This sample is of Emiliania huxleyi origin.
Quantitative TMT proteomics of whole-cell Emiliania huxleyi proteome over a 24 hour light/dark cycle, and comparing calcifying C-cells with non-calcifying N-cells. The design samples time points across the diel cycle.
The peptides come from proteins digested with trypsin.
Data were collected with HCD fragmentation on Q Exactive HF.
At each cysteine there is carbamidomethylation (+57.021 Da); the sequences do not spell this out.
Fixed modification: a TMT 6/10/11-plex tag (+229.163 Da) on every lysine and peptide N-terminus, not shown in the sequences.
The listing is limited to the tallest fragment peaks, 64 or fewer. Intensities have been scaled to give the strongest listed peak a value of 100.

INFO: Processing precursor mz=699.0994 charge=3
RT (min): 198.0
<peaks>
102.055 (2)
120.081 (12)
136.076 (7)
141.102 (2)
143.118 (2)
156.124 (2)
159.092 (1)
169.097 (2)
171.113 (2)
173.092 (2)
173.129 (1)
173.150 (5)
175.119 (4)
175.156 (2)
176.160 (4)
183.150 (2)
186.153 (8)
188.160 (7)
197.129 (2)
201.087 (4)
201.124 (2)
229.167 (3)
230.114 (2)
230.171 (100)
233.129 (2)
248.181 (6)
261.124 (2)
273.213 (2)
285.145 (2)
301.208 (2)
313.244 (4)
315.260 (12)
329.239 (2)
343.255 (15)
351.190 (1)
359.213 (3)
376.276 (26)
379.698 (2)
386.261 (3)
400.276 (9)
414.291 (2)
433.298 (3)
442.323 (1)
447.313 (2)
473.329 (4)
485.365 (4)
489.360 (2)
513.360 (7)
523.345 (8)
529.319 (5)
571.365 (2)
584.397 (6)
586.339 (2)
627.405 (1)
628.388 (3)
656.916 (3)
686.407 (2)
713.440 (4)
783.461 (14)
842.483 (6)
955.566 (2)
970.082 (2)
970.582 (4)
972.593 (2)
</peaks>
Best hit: IGLAEELKPYFK, very strong
Modified residues: only the fixed ones; Chemical formula: C92[13C]12H166N17[15N]3O24; Calculated mass: 2094.2697 Da; Explained intensity: 67%; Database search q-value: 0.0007; Order taken from the database: none
Matched peaks: immonium E (102.06), immonium F (120.08), immonium Y (136.08), cleaved tag (230.17), a1 (315.26), b1 (343.26), y1 (376.28), b2 (400.28), a3 (485.37), b3 (513.36), y2 (523.35), b4 (584.40), y6++ (627.41), b8++ (656.92), y3 (686.41), b5 (713.44), y4 (783.46), b6 (842.48), b7 (955.57)